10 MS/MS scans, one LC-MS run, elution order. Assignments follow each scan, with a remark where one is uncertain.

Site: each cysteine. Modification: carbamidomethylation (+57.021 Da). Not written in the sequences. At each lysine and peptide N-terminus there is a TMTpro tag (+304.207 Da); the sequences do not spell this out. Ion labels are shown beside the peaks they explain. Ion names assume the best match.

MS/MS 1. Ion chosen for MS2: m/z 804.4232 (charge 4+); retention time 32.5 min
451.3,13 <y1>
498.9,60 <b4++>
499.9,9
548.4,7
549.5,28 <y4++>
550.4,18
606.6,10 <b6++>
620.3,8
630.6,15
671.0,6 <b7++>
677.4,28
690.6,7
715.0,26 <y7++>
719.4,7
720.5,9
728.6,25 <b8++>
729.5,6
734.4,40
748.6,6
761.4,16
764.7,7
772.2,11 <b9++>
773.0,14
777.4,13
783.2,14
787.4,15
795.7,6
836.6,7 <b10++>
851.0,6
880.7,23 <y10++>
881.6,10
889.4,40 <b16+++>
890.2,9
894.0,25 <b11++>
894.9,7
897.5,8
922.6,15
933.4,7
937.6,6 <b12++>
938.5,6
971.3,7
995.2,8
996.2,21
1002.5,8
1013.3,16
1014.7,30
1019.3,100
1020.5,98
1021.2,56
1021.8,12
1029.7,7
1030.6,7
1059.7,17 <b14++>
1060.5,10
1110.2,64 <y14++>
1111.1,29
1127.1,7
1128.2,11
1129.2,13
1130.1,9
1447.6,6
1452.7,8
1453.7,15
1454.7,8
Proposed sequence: SGKN(deam)SQEDSEDSEDKDVK - very likely, 95%
Source protein: Nuclear ubiquitous casein and cyclin-dependent kinase substrate 1 (NUCKS1, Q9H1E3)
Protein's organism: Homo sapiens
Neutral mass: 3213.664 Da

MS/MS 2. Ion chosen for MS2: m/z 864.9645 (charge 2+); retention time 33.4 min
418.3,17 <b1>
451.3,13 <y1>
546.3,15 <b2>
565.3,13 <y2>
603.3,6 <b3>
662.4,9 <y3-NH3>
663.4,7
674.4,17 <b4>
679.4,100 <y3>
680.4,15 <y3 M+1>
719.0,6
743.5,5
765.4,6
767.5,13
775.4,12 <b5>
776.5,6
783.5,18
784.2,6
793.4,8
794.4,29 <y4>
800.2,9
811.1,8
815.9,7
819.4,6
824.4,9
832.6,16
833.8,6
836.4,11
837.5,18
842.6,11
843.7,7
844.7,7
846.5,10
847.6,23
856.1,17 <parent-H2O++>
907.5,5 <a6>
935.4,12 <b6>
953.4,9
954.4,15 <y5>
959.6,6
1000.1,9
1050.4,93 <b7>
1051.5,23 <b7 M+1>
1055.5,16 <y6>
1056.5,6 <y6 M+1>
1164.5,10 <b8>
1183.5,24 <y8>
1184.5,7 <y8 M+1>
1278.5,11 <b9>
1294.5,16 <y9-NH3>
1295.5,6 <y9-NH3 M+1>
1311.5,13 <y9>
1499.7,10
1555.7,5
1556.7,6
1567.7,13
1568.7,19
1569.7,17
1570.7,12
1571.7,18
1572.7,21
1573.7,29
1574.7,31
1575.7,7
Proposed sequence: LQGATCN(deam)NNK - very likely, 90% or LQGATCNN(deam)NK - long shot, 5%
The site of the modification is ambiguous.
Source protein: Cytoplasmic dynein 1 heavy chain 1 (DYNC1H1, Q14204)
Protein's organism: Homo sapiens
Neutral mass: 1727.914 Da

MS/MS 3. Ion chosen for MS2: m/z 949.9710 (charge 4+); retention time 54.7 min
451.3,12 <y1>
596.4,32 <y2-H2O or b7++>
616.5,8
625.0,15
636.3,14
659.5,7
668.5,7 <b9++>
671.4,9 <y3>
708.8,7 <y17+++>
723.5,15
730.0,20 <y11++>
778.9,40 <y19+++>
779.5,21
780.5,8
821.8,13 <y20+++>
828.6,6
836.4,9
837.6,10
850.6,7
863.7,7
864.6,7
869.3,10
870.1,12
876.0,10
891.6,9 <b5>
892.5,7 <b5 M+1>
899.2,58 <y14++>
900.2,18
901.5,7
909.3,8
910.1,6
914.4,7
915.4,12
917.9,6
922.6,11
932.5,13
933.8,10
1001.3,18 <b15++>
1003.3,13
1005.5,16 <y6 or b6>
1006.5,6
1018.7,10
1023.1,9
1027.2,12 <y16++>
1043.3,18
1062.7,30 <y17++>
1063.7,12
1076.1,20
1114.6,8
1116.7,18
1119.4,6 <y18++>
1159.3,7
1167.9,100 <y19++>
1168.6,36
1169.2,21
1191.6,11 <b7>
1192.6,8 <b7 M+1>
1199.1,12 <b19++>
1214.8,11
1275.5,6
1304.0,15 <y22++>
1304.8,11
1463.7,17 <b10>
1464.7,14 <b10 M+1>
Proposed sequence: QTNN(deam)QNWGSQPIAQQPLQGGDHSGNYGYK - long shot, 35% or QTN(deam)NQNWGSQPIAQQPLQGGDHSGNYGYK - long shot, 35% or Q(deam)TNNQNWGSQPIAQQPLQGGDHSGNYGYK - long shot, 10% or QTNNQN(deam)WGSQPIAQQPLQGGDHSGNYGYK - long shot, 10%
The site of the modification is ambiguous.
Source protein: Heterogeneous nuclear ribonucleoprotein Q (SYNCRIP, O60506)
Protein's organism: Homo sapiens
Neutral mass: 3795.855 Da

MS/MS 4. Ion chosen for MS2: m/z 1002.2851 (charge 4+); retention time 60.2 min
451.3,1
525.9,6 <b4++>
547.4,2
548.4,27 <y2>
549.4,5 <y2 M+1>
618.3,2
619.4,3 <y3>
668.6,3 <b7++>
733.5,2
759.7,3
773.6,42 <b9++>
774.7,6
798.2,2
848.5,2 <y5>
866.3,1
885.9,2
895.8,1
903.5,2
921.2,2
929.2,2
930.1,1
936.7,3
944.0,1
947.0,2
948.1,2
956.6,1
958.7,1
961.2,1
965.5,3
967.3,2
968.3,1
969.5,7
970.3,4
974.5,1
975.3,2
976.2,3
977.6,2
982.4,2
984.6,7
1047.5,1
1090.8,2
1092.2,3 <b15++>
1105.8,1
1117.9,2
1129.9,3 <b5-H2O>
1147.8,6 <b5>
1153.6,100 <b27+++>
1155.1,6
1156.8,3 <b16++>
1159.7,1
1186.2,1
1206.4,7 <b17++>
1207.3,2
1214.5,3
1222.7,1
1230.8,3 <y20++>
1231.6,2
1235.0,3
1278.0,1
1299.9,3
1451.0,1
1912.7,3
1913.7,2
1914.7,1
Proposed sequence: SILKPSTPIPPQEGEEVGESSEEQDNAPK with an M+1 precursor - near certain, 98%
Source protein: Tight junction protein 2 (TJP2, Q9UDY2)
Protein's organism: Homo sapiens
Neutral mass: 4005.111 Da (M+1 peak)

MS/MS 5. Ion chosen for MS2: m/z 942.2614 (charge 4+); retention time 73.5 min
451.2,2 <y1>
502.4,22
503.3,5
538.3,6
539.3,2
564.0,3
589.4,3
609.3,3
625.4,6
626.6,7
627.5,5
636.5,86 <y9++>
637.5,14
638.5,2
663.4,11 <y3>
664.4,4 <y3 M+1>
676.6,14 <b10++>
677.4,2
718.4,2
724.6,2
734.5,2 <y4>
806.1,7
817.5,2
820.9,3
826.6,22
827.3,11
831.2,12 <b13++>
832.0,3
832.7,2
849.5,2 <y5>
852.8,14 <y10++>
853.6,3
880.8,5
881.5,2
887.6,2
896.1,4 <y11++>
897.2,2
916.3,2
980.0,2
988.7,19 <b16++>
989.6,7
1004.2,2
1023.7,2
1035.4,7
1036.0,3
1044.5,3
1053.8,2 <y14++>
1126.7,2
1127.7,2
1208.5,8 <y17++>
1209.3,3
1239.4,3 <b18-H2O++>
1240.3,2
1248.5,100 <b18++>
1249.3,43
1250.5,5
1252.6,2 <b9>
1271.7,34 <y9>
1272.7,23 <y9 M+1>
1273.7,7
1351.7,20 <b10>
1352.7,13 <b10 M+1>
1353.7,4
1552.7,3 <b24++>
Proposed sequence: NSSEDSTNLVPLVVESSKPPEVDAPDK - near certain, 99%
Source protein: Soluble lamin-associated protein of 75 kDa (FAM169A, Q9Y6X4)
Protein's organism: Homo sapiens
Neutral mass: 3765.016 Da

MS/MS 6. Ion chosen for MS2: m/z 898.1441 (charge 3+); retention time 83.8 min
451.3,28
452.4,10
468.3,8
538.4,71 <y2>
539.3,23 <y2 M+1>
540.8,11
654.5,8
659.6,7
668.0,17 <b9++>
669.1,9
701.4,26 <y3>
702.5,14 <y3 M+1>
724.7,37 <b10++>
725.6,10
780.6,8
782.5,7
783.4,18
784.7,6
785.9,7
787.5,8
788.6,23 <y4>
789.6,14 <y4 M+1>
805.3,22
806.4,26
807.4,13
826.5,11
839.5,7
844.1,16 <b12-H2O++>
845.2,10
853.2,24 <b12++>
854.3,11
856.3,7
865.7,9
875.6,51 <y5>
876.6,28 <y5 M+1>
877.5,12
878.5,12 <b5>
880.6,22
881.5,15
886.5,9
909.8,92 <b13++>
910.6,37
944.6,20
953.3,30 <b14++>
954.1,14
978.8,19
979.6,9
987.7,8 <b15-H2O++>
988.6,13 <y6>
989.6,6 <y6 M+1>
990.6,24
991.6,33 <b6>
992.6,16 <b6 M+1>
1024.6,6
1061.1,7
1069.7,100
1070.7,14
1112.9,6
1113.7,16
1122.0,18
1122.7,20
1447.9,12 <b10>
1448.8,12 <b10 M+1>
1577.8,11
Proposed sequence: ELTTEIDNNIEQISSYKS - very likely, 90%
Source protein: Keratin, type I cytoskeletal 10 (KRT10, P13645)
Protein's organism: Homo sapiens
Neutral mass: 2691.410 Da

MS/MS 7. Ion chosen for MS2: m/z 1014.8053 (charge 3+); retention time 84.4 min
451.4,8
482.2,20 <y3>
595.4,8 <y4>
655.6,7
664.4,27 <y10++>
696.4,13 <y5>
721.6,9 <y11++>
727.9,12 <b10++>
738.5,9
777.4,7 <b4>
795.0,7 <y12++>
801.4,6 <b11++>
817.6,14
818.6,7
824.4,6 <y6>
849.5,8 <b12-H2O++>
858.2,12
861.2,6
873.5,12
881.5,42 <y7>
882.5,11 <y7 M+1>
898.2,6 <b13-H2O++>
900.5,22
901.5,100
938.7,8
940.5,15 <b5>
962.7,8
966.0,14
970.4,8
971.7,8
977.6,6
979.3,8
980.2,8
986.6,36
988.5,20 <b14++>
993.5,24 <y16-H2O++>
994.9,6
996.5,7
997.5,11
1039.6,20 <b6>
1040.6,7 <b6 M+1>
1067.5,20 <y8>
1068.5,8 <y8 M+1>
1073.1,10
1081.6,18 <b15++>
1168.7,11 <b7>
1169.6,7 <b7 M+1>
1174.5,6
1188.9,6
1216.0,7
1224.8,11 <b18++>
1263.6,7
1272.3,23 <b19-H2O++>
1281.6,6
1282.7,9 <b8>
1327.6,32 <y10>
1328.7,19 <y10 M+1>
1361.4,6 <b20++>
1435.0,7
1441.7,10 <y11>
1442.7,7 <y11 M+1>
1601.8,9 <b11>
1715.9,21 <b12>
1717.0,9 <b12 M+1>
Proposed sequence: QETNYVENN(deam)GFNPYWGQTLCFR - very likely, 90%
Source protein: 1-phosphatidylinositol 4,5-bisphosphate phosphodiesterase delta-4 (PLCD4, Q9BRC7)
Protein's organism: Homo sapiens
Neutral mass: 3041.394 Da

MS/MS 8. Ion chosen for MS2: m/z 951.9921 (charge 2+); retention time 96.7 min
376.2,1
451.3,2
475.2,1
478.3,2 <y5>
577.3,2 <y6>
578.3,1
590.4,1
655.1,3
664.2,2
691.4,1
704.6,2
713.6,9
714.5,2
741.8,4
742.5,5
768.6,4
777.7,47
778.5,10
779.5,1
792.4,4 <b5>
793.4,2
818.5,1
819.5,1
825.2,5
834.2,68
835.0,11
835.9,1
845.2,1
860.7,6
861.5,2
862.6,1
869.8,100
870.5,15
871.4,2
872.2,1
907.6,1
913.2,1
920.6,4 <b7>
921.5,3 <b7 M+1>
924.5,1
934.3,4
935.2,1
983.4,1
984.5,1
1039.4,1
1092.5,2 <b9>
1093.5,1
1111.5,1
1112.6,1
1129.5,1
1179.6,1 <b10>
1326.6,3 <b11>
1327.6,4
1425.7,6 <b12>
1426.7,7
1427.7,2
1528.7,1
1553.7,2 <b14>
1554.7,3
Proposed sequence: AVDTTGAGDSFVGALAF - very likely, 90%
Source protein: Ribokinase (RBKS, Q9H477)
Protein's organism: Homo sapiens
Neutral mass: 1901.970 Da

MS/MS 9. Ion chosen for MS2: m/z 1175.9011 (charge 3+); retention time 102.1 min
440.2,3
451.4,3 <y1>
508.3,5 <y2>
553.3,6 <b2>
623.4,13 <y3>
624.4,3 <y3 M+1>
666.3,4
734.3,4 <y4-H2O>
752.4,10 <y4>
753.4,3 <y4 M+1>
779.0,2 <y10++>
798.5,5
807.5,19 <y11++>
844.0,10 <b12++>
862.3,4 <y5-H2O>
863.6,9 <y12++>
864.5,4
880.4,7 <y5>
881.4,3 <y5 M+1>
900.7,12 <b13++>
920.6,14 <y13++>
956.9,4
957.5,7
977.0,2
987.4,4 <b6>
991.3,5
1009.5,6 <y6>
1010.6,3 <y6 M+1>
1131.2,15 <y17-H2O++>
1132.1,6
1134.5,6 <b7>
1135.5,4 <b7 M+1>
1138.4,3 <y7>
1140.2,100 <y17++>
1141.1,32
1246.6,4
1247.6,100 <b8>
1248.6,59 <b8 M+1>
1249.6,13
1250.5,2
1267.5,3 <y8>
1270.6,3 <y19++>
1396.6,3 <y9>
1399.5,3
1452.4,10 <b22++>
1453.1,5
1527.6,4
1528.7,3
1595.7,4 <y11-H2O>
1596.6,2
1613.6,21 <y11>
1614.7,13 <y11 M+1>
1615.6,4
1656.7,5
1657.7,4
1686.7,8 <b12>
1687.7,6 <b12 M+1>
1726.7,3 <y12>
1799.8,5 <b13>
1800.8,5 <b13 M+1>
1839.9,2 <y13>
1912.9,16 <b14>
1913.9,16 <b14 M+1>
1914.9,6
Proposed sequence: TFFGDDFIPNDILIGCEEEEQEN(deam)GK - near certain, 99%
Source protein: DNA mismatch repair protein Msh6 (MSH6, P52701)
Protein's organism: Homo sapiens
Neutral mass: 3524.681 Da

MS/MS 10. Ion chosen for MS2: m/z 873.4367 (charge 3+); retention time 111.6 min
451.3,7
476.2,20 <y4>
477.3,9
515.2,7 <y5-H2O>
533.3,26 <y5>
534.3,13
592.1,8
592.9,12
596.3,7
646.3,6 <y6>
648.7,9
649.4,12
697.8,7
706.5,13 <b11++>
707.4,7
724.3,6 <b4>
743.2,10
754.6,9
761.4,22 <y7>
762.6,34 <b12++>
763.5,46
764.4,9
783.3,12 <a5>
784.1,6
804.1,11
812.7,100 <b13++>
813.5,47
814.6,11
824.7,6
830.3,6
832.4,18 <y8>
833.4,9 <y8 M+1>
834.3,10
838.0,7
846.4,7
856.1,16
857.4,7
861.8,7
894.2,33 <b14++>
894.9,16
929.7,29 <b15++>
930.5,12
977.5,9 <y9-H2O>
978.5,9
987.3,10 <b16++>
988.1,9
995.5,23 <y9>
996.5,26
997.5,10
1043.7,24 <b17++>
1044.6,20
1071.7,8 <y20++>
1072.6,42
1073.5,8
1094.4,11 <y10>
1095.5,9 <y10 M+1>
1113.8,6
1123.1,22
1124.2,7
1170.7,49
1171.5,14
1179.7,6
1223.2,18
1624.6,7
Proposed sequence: N(deam)GSCSSDGLLDLVYADLGTLSR - very likely, 85%
Source protein: HEAT repeat-containing protein 5A (HEATR5A, Q86XA9)
Protein's organism: Homo sapiens
Neutral mass: 2617.288 Da

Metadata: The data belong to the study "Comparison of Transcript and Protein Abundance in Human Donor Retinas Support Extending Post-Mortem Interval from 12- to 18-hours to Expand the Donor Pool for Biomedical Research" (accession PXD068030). The sample under study is from Homo sapiens. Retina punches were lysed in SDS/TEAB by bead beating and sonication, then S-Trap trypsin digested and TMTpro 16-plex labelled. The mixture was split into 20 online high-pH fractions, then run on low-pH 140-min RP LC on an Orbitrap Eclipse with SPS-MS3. Recorded for this sample: material: retina (macular punch inferior to fovea); mixed in multiplex: post-mortem interval 12 h and 18 h, 7 donors; fraction: high pH fraction 24% acetonitrile. The protein sample was treated with trypsin for digestion. Mass spectrometer Orbitrap Eclipse, fragmentation CID. The fragment scans are low resolution (about ±0.5 m/z).